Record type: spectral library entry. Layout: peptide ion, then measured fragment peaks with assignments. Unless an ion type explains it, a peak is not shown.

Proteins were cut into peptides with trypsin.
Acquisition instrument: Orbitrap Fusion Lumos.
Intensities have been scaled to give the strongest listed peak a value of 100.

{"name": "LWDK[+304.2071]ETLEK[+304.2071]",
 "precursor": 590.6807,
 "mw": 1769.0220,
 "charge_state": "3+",
 "ions": [[159.091, 29, "immonium W"], [215.139, 8, "internal TL"], [272.175, 26, "a2+"], [300.170, 19, "b2+"], [302.113, 10, "internal WD"], [305.214, 31, "cleaved tag"], [415.196, 7, "b3+"], [451.319, 100, "y1+"], [548.334, 25, "internal DK[+304.2071]"], [562.349, 31, "y2-H2O+"], [580.361, 69, "y2+"], [675.432, 8, "y3-H2O+"], [677.377, 27, "internal DK[+304.2071]E"], [678.423, 12, "y6++"], [693.445, 47, "y3+"], [734.413, 13, "internal WDK[+304.2071]"], [735.938, 16, "y7++"], [776.485, 7, "y4-H2O+"], [778.427, 7, "internal DK[+304.2071]ET"], [794.492, 27, "y4+"], [820.454, 10, "y8-NH3++"], [847.498, 3, "b4+"], [863.459, 6, "internal WDK[+304.2071]E"], [923.542, 9, "y5+"]]}
Match confidence: confident